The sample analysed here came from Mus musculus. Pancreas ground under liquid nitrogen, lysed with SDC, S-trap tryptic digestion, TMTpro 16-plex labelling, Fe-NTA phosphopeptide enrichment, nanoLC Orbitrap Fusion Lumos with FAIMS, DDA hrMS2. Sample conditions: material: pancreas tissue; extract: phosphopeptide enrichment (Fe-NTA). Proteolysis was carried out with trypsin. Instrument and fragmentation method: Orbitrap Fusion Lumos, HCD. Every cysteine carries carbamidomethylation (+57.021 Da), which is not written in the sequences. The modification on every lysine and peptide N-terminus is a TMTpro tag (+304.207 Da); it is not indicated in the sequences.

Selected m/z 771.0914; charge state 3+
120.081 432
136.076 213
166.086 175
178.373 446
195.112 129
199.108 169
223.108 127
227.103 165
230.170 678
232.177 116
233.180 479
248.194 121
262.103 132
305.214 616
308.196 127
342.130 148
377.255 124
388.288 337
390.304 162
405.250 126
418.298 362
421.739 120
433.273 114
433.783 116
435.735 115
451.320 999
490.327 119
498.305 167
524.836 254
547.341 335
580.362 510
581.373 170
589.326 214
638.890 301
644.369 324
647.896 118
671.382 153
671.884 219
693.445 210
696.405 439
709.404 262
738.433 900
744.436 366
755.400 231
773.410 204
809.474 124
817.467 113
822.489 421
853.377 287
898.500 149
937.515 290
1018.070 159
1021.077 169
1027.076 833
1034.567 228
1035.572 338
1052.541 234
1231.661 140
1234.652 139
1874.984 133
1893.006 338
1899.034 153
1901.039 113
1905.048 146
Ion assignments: whole tag (305.214), a1 (390.304), b1 (418.298), y1 (451.320), b3++ (490.327), b4-H3PO4++ (524.836), b2 (547.341), y2 (580.362), b5-H3PO4++ (581.373), b6-H3PO4++ (638.890), b7-H3PO4++ (696.405), y3 (709.404), p-H3PO4+++ (738.433), b9-H3PO4++ (817.467), y4 (822.489), y10-H3PO4++ (898.500), y5 (937.515), y6 (1052.541), y8-H3PO4 (1234.652)
Putative IDs:
- LEKS(+79.97)IDDLEEK, 99%
Modifications: phosphorylation on S4; Monoisotopic mass: 2310.2541 Da; Share of listed intensity explained: 40%; Backbone bonds with an ion: 9 of 10; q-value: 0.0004; Residues whose order the peaks leave open: S4-I5